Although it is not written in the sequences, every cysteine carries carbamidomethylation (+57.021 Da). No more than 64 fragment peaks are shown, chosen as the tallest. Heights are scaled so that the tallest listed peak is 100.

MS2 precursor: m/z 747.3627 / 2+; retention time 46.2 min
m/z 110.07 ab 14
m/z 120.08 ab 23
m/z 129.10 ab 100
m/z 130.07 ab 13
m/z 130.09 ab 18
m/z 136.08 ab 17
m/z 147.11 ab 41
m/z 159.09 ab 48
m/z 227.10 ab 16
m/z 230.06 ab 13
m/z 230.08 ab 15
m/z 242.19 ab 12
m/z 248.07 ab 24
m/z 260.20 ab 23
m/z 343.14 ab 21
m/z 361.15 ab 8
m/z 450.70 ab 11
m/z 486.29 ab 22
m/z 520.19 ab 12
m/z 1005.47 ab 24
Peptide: CSLKPCDFPEIK (near certain)
PTMs: only the fixed ones
Formula: C65H104N16O20S2
Mass error: +3.6 ppm
Cleavages seen: 6 of 11
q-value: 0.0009
Organism: Equus caballus
Interpreted peaks:
129.10,y1-18
147.11,y1
1005.47,y8
248.07,b2
120.08,imm. F
260.20,y2
486.29,y4
343.14,b3-18
130.09,y1-17
227.10,internal PE
230.06,b2-18
520.19,internal PCDF
242.19,y2-18
361.15,b3

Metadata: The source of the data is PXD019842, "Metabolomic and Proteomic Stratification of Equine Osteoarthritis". Species sampled: Equus caballus. Digest: trypsin. The mass spectrometer used for acquisition was Q Exactive.